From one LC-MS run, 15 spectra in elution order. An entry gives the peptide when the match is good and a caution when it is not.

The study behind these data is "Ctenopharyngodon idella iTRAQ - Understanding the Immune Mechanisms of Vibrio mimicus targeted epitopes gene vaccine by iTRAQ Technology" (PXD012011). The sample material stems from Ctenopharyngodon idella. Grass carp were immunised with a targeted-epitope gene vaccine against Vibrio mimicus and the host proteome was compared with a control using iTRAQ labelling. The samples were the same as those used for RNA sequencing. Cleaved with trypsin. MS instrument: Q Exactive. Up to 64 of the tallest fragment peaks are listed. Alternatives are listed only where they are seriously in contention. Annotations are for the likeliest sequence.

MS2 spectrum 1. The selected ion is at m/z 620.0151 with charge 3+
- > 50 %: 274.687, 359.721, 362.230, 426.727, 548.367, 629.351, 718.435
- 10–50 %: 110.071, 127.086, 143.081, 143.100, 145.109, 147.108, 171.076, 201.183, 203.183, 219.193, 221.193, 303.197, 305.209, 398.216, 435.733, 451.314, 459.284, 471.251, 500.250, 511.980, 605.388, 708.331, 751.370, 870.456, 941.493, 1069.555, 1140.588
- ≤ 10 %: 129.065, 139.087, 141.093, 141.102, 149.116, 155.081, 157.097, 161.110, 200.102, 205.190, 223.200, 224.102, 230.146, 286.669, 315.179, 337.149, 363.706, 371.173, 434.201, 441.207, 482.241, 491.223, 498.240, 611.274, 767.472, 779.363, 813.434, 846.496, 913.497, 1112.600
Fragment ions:
| m/z | ion |
|---|---|
| 451.314 | y1 |
| 548.367 | y2 |
| 274.687 | y2(2+) |
| 605.388 | y3 |
| 303.197 | y3(2+) |
| 718.435 | y4 |
| 359.721 | y4(2+) |
| 846.496 | y6 |
| 362.230 | b1 |
| 459.284 | b2 |
| 629.351 | b4 |
| 813.434 | b6 |
| 870.456 | b7 |
| 941.493 | b8 |
| 1069.555 | b10 |
| 1140.588 | b11 |
| 913.497 | a8 |
| 127.086 | internal GP-28 |
| 129.065 | internal GA |
| 143.081 | internal AA |
| 155.081 | internal GP |
| 171.076 | internal P[Oxidation]G |
| 200.102 | internal GAA |
| 441.207 | internal PSGAAG |
| 305.209 | cleaved tag |
Candidates, best first:
* [iTRAQ8plex]-GPP[Oxidation]GPSGAAGAP[Oxidation]GPK[iTRAQ8plex] (confidence 75%)
* something unlisted (confidence 25%)
Measured neutral mass: 1857.023 Da

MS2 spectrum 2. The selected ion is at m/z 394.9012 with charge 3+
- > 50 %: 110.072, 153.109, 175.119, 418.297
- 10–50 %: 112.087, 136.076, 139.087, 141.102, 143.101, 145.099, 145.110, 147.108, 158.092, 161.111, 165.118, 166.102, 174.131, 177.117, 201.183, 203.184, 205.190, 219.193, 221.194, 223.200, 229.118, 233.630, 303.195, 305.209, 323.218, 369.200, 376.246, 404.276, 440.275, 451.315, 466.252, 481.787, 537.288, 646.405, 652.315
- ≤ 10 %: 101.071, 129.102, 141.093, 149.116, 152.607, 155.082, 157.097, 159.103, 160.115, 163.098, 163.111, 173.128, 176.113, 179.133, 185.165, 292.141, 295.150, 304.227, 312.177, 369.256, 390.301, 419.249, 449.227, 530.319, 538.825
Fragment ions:
| m/z | ion |
|---|---|
| 175.119 | y1 |
| 312.177 | y2 |
| 369.200 | y3 |
| 466.252 | y4 |
| 233.630 | y4(2+) |
| 537.288 | y5 |
| 652.315 | y6 |
| 418.297 | b1 |
| 646.405 | b3 |
| 158.092 | y1-17 |
| 295.150 | y2-17 |
| 449.227 | y4-17 |
| 390.301 | a1 |
| 292.141 | internal PGH |
| 110.072 | imm(H) |
| 112.087 | imm(R-17) |
Candidates, best first:
* [iTRAQ8plex]-IIDAPGHR (confidence 99%)
Mods: an iTRAQ 8-plex tag on the N-terminus
Molecular formula: C45[13C]7H87N16[15N]O14
Error: -0.5 ppm
Measured neutral mass: 1181.682 Da

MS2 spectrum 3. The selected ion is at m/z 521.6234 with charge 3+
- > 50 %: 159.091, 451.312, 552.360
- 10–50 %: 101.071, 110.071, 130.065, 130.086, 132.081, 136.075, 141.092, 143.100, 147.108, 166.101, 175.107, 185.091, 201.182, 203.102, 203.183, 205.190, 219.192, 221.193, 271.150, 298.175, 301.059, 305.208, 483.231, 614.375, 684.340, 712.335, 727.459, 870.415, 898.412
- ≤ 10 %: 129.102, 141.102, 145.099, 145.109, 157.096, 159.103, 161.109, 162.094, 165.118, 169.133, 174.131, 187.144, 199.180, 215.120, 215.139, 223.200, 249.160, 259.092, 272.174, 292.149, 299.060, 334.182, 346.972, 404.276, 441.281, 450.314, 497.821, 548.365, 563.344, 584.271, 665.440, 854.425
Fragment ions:
| m/z | ion |
|---|---|
| 451.312 | y1 |
| 552.360 | y2 |
| 665.440 | y3 |
| 271.150 | b2 |
| 483.231 | b4 |
| 584.271 | b5 |
| 712.335 | b6 |
| 898.412 | b7 |
| 684.340 | a6 |
| 870.415 | a7 |
| 101.071 | imm(Q) |
| 159.091 | imm(W) |
| 305.208 | cleaved tag |
Candidates, best first:
* RNPDTQWITK[iTRAQ8plex] (confidence 99%)
Mods: an iTRAQ 8-plex tag on K10
Molecular formula: C62[13C]7H111N20[15N]O20
Error: -2.3 ppm
Measured neutral mass: 1561.848 Da

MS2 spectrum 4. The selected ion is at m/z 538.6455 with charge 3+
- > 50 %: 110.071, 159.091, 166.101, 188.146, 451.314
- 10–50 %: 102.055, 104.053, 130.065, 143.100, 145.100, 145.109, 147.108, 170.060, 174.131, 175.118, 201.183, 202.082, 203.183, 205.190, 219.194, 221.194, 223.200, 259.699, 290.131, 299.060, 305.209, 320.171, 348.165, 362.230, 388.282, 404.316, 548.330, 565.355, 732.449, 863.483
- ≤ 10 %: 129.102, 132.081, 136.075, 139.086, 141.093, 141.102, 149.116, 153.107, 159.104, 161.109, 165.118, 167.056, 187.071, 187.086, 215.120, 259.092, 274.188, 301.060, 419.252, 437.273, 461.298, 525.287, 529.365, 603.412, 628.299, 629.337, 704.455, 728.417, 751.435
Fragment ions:
| m/z | ion |
|---|---|
| 451.314 | y1 |
| 565.355 | y2 |
| 751.435 | y3 |
| 603.412 | b3 |
| 732.449 | b4 |
| 863.483 | b5 |
| 525.287 | b6(2+) |
| 548.330 | y2-17 |
| 529.365 | b2-17 |
| 704.455 | a4 |
| 102.055 | imm(E) |
| 104.053 | imm(M) |
| 159.091 | imm(W) |
| 305.209 | cleaved tag |
Candidates, best first:
* K[iTRAQ8plex]LGEMWNK[iTRAQ8plex] (confidence 55%)
* [iTRAQ8plex]-KLGEMWNK[iTRAQ8plex] (confidence 15%)
* something unlisted (confidence 30%)
Measured neutral mass: 1612.915 Da

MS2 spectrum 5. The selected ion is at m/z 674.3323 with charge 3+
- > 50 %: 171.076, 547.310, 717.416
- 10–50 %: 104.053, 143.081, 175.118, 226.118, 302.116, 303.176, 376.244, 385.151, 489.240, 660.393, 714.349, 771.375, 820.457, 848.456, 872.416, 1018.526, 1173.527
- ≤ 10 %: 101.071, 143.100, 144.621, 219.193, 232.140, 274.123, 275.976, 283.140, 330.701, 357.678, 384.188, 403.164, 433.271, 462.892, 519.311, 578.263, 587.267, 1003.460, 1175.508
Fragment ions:
| m/z | ion |
|---|---|
| 175.118 | y1 |
| 232.140 | y2 |
| 303.176 | y3 |
| 489.240 | y5 |
| 714.349 | y7 |
| 357.678 | y7(2+) |
| 771.375 | y8 |
| 872.416 | y9 |
| 1003.460 | y10 |
| 1173.527 | y12 |
| 587.267 | y12(2+) |
| 376.244 | b1 |
| 433.271 | b2 |
| 547.310 | b3 |
| 660.393 | b4 |
| 717.416 | b5 |
| 848.456 | b6 |
| 1018.526 | b8 |
| 578.263 | y12-18(2+) |
| 519.311 | a3 |
| 820.457 | a6 |
| 143.081 | internal P[Oxidation]G-28 |
| 171.076 | internal P[Oxidation]G |
| 226.118 | internal PQ |
| 283.140 | internal GPQ |
| 302.116 | internal GMP[Oxidation] |
| 384.188 | internal TGPQ |
| 403.164 | internal P[Oxidation]GMT |
| 101.071 | imm(Q) |
| 104.053 | imm(M) |
Candidates, best first:
* [iTRAQ8plex]-AGNIGMP[Oxidation]GMTGPQGEAGR (confidence 99%)
Mods: an iTRAQ 8-plex tag on the N-terminus and oxidation on P7
Molecular formula: C75[13C]7H137N26[15N]O28S2
Error: -1.1 ppm
Measured neutral mass: 2019.975 Da

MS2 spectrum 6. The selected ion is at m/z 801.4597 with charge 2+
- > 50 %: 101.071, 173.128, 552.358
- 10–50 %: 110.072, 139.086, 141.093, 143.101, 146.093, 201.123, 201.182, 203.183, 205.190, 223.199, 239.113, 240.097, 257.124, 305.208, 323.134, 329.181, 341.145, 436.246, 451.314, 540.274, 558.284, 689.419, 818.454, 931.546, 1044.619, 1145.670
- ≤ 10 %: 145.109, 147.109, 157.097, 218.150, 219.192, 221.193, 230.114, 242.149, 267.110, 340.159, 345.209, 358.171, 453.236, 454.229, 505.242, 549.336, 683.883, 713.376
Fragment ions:
| m/z | ion |
|---|---|
| 451.314 | y1 |
| 552.358 | y2 |
| 689.419 | y3 |
| 818.454 | y4 |
| 931.546 | y5 |
| 1044.619 | y6 |
| 1145.670 | y7 |
| 201.123 | b2 |
| 329.181 | b3 |
| 558.284 | b5 |
| 540.274 | b5-18 |
| 173.128 | a2 |
| 230.114 | internal QT |
| 239.113 | internal HT |
| 242.149 | internal LQ |
| 257.124 | internal QQ |
| 340.159 | internal QQT-18 |
| 358.171 | internal QQT |
| 101.071 | imm(Q) |
| 110.072 | imm(H) |
| 305.208 | cleaved tag |
Candidates, best first:
* SLQQTILEHTK[iTRAQ8plex] (confidence 99%)
Mods: an iTRAQ 8-plex tag on K11
Molecular formula: C63[13C]7H120N19[15N]O22
Error: -2.7 ppm
Measured neutral mass: 1600.905 Da

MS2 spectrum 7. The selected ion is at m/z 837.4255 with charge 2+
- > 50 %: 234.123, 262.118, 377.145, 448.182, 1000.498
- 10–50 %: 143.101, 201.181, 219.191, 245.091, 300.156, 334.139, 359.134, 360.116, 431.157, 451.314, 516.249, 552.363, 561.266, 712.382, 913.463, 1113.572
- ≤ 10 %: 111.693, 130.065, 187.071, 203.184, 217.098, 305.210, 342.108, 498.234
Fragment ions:
| m/z | ion |
|---|---|
| 451.314 | y1 |
| 552.363 | y2 |
| 913.463 | y5 |
| 1000.498 | y6 |
| 1113.572 | y7 |
| 262.118 | b2 |
| 377.145 | b3 |
| 448.182 | b4 |
| 561.266 | b5 |
| 245.091 | b2-17 |
| 359.134 | b3-18 |
| 360.116 | b3-17 |
| 431.157 | b4-17 |
| 234.123 | a2 |
| 187.071 | internal DA |
| 300.156 | internal DAL |
| 334.139 | internal FDA |
| 305.210 | cleaved tag |
Candidates, best first:
* NFDALISSNC[Carbamidomethyl]TK[iTRAQ8plex] (confidence 99%)
Mods: carbamidomethylation on C10 and an iTRAQ 8-plex tag on K12
Molecular formula: C64[13C]7H116N19[15N]O24S
Error: -2.0 ppm
Measured neutral mass: 1672.836 Da

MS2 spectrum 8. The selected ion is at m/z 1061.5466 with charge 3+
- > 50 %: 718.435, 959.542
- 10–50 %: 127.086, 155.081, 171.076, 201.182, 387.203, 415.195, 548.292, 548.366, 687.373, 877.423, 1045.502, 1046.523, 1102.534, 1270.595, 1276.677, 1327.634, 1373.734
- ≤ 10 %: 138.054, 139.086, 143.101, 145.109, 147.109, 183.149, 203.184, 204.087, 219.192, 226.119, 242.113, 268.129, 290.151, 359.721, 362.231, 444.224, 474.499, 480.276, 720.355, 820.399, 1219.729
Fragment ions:
| m/z | ion |
|---|---|
| 548.366 | y2 |
| 718.435 | y4 |
| 359.721 | y4(2+) |
| 959.542 | y7 |
| 480.276 | y7(2+) |
| 1276.677 | y10 |
| 1373.734 | y11 |
| 687.373 | y11(2+) |
| 362.231 | b1 |
| 548.292 | b3 |
| 820.399 | b6 |
| 877.423 | b7 |
| 1045.502 | b9 |
| 1102.534 | b10 |
| 1327.634 | b13 |
| 127.086 | internal GP-28 |
| 155.081 | internal GP |
| 171.076 | internal P[Oxidation]G |
| 242.113 | internal P[Oxidation]GA |
| 268.129 | internal GPP[Oxidation] |
| 415.195 | internal PP[Oxidation]GF |
Candidates, best first:
* [iTRAQ8plex]-GADGNTGPAGPAGPLGSAGPP[Oxidation]GFP[Oxidation]GAP[Oxidation]GPK[iTRAQ8plex] (confidence 40%)
* something unlisted (confidence 60%)
Measured neutral mass: 3181.618 Da

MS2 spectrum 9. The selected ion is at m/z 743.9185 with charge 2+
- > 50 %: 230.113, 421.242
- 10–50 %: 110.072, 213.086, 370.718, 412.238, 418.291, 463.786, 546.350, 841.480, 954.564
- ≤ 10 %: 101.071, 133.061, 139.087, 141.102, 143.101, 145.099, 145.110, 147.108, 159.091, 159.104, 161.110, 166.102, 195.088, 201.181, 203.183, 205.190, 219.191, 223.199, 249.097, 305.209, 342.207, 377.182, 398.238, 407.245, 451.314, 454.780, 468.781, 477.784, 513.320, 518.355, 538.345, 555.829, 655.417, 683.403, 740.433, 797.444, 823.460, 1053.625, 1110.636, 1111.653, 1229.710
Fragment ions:
| m/z | ion |
|---|---|
| 133.061 | y1 |
| 230.113 | y2 |
| 377.182 | y3 |
| 418.291 | b1 |
| 546.350 | b2 |
| 683.403 | b3 |
| 740.433 | b4 |
| 841.480 | b5 |
| 421.242 | b5(2+) |
| 954.564 | b6 |
| 477.784 | b6(2+) |
| 1053.625 | b7 |
| 1110.636 | b8 |
| 555.829 | b8(2+) |
| 213.086 | y2-17 |
| 823.460 | b5-18 |
| 412.238 | b5-18(2+) |
| 468.781 | b6-18(2+) |
| 518.355 | a2 |
| 655.417 | a3 |
| 195.088 | internal HG |
| 101.071 | imm(Q) |
| 110.072 | imm(H) |
| 305.209 | cleaved tag |
Candidates, best first:
* [iTRAQ8plex]-LQHGTIVGFPN (confidence 99%)
Mods: an iTRAQ 8-plex tag on the N-terminus
Molecular formula: C61[13C]7H107N18[15N]O18
Error: -1.5 ppm
Measured neutral mass: 1485.822 Da

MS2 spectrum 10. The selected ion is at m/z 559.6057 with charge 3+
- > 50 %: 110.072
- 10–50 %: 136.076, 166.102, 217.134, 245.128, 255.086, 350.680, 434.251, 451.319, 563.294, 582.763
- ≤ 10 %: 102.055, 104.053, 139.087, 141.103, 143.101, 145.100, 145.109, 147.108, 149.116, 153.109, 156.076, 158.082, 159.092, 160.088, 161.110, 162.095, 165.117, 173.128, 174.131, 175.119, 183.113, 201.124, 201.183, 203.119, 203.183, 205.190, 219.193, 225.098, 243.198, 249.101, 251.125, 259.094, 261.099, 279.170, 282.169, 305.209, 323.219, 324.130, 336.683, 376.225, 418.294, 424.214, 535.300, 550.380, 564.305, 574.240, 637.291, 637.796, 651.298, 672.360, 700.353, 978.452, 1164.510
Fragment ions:
| m/z | ion |
|---|---|
| 279.170 | y2 |
| 376.225 | y3 |
| 434.251 | b1 |
| 563.294 | b2 |
| 700.353 | b3 |
| 350.680 | b3(2+) |
| 424.214 | b4(2+) |
| 978.452 | b5 |
| 1164.510 | b7 |
| 582.763 | b7(2+) |
| 651.298 | b8(2+) |
| 535.300 | a2 |
| 672.360 | a3 |
| 217.134 | internal PF-28 |
| 245.128 | internal PF |
| 324.130 | internal ADH |
| 102.055 | imm(E) |
| 104.053 | imm(M) |
| 110.072 | imm(H) |
| 305.209 | cleaved tag |
Candidates, best first:
* [iTRAQ8plex]-EEHFMADHPFL (confidence 99%)
Mods: an iTRAQ 8-plex tag on the N-terminus
Molecular formula: C70[13C]7H109N18[15N]O21S
Error: -1.1 ppm
Measured neutral mass: 1675.795 Da

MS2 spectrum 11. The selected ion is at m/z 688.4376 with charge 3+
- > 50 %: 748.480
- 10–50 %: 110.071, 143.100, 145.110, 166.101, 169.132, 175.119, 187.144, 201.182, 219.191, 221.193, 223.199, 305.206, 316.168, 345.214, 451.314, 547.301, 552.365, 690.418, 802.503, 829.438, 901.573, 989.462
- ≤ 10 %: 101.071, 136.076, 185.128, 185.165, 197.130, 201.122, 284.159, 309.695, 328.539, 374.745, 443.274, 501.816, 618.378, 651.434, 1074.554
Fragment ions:
| m/z | ion |
|---|---|
| 451.314 | y1 |
| 552.365 | y2 |
| 651.434 | y3 |
| 748.480 | y4 |
| 374.745 | y4(2+) |
| 618.378 | b3 |
| 309.695 | b3(2+) |
| 345.214 | b4(2+) |
| 802.503 | b5 |
| 901.573 | b6 |
| 501.816 | b7(2+) |
| 101.071 | imm(Q) |
Candidates, best first:
* [iTRAQ8plex]-KGQALVTLSLPVTK[iTRAQ8plex] (confidence 65%)
* K[iTRAQ8plex]GQALVTLSLPVTK[iTRAQ8plex] (confidence 35%)
Measured neutral mass: 2062.291 Da

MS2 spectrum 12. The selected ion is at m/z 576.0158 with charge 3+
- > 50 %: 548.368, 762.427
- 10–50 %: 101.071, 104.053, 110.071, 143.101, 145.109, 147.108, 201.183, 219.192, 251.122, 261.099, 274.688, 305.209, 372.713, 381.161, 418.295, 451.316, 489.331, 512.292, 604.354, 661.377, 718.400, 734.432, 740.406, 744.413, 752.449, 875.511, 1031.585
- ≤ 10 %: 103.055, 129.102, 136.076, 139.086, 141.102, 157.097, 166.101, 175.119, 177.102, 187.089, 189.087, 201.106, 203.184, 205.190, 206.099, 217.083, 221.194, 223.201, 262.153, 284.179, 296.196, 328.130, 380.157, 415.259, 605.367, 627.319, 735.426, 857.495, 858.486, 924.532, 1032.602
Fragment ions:
| m/z | ion |
|---|---|
| 451.316 | y1 |
| 548.368 | y2 |
| 274.688 | y2(2+) |
| 752.449 | y4 |
| 418.295 | b1 |
| 489.331 | b2 |
| 604.354 | b3 |
| 661.377 | b4 |
| 762.427 | b5 |
| 875.511 | b6 |
| 735.426 | y4-17 |
| 744.413 | b5-18 |
| 857.495 | b6-18 |
| 858.486 | b6-17 |
| 734.432 | a5 |
| 129.102 | internal VG-28 |
| 157.097 | internal VG |
| 305.209 | cleaved tag |
Candidates, best first:
* [iTRAQ8plex]-LAN[Deamidated]GTIVGFPK[iTRAQ8plex] (confidence 99%)
Mods: an iTRAQ 8-plex tag on the N-terminus, deamidation on N3 and an iTRAQ 8-plex tag on K11
Molecular formula: C66[13C]14H132N18[15N]2O21
Error: -1.8 ppm
Measured neutral mass: 1725.026 Da

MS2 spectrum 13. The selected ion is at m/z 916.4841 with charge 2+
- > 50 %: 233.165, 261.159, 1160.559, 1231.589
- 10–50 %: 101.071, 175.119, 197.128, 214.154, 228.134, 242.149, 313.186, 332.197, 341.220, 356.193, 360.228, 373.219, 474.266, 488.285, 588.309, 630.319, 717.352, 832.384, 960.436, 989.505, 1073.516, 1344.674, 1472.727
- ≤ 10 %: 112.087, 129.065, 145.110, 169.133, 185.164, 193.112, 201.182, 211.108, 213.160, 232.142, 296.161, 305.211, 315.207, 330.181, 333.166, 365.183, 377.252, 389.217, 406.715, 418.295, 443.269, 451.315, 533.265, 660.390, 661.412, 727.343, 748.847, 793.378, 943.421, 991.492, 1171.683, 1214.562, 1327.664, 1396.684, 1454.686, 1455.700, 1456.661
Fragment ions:
| m/z | ion |
|---|---|
| 175.119 | y1 |
| 373.219 | y3 |
| 474.266 | y4 |
| 588.309 | y5 |
| 717.352 | y6 |
| 832.384 | y7 |
| 960.436 | y8 |
| 1073.516 | y9 |
| 1160.559 | y10 |
| 1231.589 | y11 |
| 1344.674 | y12 |
| 1472.727 | y13 |
| 261.159 | b2 |
| 360.228 | b3 |
| 488.285 | b4 |
| 356.193 | y3-17 |
| 1214.562 | y11-17 |
| 1455.700 | y13-17 |
| 233.165 | a2 |
| 185.164 | internal LV-28 |
| 213.160 | internal LV |
| 214.154 | internal QL-28 |
| 228.134 | internal VQ |
| 242.149 | internal QL |
| 313.186 | internal QLA |
| 341.220 | internal LVQ |
| 101.071 | imm(Q) |
| 112.087 | imm(R-17) |
Candidates, best first:
* FLVQLASLQDENTPTR (confidence 99%)
Mods: none
Molecular formula: C80H130N22O27
Error: +3.3 ppm
Measured neutral mass: 1830.954 Da

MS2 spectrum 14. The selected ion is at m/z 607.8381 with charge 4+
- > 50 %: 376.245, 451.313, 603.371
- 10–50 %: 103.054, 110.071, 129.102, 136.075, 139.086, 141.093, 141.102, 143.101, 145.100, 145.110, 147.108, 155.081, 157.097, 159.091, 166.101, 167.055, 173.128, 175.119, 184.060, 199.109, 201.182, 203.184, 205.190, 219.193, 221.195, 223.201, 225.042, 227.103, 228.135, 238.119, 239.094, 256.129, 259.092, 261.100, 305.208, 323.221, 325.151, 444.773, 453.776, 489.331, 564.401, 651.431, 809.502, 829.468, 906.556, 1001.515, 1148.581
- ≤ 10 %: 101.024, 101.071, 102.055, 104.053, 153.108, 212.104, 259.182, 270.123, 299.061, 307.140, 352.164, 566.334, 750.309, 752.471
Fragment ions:
| m/z | ion |
|---|---|
| 451.313 | y1 |
| 564.401 | y2 |
| 651.431 | y3 |
| 752.471 | y4 |
| 809.502 | y5 |
| 906.556 | y6 |
| 453.776 | y6(2+) |
| 376.245 | b1 |
| 489.331 | b2 |
| 603.371 | b3 |
| 829.468 | b5 |
| 1001.515 | b7 |
| 1148.581 | b8 |
| 444.773 | y6-18(2+) |
| 228.135 | internal GVA |
| 238.119 | internal PGT-18 |
| 256.129 | internal PGT |
| 352.164 | internal GFF |
| 102.055 | imm(E) |
| 305.208 | cleaved tag |
Candidates, best first:
* [iTRAQ8plex]-AINPEN[Deamidated]GFFGVAPGTSLK[iTRAQ8plex] (confidence 90%)
Mods: an iTRAQ 8-plex tag on the N-terminus, deamidation on N6 and an iTRAQ 8-plex tag on K18
Molecular formula: C97[13C]14H174N26[15N]2O32
Error: -1.1 ppm
Measured neutral mass: 2427.323 Da

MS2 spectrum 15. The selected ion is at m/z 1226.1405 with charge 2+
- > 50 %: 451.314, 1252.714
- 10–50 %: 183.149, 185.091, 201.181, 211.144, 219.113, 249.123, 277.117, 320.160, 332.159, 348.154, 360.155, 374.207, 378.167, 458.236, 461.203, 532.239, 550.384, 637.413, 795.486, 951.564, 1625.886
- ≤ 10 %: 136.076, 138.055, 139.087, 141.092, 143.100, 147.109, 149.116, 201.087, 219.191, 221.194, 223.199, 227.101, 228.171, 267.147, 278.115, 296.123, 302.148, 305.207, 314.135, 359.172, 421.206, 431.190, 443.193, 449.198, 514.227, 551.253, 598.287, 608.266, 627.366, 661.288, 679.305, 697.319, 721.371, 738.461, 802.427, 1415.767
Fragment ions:
| m/z | ion |
|---|---|
| 451.314 | y1 |
| 550.384 | y2 |
| 637.413 | y3 |
| 738.461 | y4 |
| 795.486 | y5 |
| 951.564 | y7 |
| 1252.714 | y10 |
| 1415.767 | y11 |
| 1625.886 | y13 |
| 277.117 | b2 |
| 378.167 | b3 |
| 697.319 | b6 |
| 360.155 | b3-18 |
| 461.203 | b4-18 |
| 608.266 | b5-18 |
| 679.305 | b6-18 |
| 249.123 | a2 |
| 183.149 | internal PL-28 |
| 201.087 | internal AE |
| 211.144 | internal PL |
| 219.113 | internal FA |
| 227.101 | internal EP |
| 302.148 | internal PGF |
| 320.160 | internal TFA |
| 348.154 | internal FAE |
| 359.172 | internal PGFG |
| 374.207 | internal PLY |
| 421.206 | internal TTFA |
| 449.198 | internal TFAE |
| 458.236 | internal PGFGV |
| 136.076 | imm(Y) |
Candidates, best first:
* FETTFAEPLYPGFGVGTSVK[iTRAQ8plex] (confidence 99%)
Mods: an iTRAQ 8-plex tag on K20
Molecular formula: C109[13C]7H171N24[15N]O33
Error: -0.5 ppm
Measured neutral mass: 2450.266 Da